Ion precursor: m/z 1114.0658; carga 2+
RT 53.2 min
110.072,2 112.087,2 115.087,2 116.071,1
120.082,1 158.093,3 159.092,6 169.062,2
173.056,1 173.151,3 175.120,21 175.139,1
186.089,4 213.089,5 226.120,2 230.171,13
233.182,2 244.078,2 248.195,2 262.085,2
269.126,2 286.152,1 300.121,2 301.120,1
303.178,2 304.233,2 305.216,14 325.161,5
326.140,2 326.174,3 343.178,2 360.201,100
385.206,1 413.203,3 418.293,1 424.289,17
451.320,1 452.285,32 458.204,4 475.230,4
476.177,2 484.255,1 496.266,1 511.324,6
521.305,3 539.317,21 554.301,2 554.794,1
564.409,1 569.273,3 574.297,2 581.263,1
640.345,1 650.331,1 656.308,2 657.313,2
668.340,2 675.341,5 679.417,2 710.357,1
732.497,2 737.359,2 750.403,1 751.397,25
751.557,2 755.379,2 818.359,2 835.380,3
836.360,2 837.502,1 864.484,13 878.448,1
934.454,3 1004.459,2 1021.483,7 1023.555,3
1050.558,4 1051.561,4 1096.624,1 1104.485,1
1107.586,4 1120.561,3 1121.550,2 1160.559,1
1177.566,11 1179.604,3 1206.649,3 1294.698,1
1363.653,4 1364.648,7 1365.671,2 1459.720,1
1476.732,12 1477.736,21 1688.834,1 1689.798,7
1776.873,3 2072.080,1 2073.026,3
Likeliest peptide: [TMTpro]-FSPDLWGVSVC[Carbamidomethyl]TVDGQR (prob. 99%)
Elemental formula: C92[13C]7H152N24[15N]2O30S; Matched intensity: 73%; Bond coverage: 15 of 16; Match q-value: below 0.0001; Organism: Mus musculus; Precursor neutral mass: 2226.117 Da
Peak identities: 112.087 is imm R-NH3; 120.082 is imm F; 158.093 is y1-NH3; 159.092 is imm W; 173.056 is internal DG; 175.120 is y1; 186.089 is internal GQ; 213.089 is internal PD; 244.078 is internal C[Carbamidomethyl]T-H2O; 262.085 is internal C[Carbamidomethyl]T; 286.152 is y2-NH3; 300.121 is internal SPD; 303.178 is y2; 305.216 is tag ion; 326.174 is internal PDL; 343.178 is y3-NH3; 360.201 is y3; 413.203 is internal SPDL; 424.289 is a1; 452.285 is b1; 458.204 is y4-NH3; 475.230 is y4; 511.324 is a2; 521.305 is b2-H2O; 539.317 is b2; 569.273 is internal PDLWG; 574.297 is y5; 668.340 is internal PDLWGV; 675.341 is y6; 751.397 is b4; 818.359 is y7-NH3; 835.380 is y7; 864.484 is b5; 934.454 is y8; 1004.459 is y9-NH3; 1021.483 is y9; 1050.558 is b6; 1051.561 is b6 M+1; 1107.586 is b7; 1177.566 is y11; 1206.649 is b8; 1363.653 is y12; 1459.720 is y13-NH3; 1476.732 is y13; 1688.834 is y15

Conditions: Origin (species): Mus musculus. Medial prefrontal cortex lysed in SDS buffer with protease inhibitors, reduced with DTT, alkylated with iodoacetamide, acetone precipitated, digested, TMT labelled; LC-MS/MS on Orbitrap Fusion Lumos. Experimental condition: material: medial prefrontal cortex. Cleavage enzyme: trypsin. The experiment used Orbitrap Fusion Lumos as its mass spectrometer.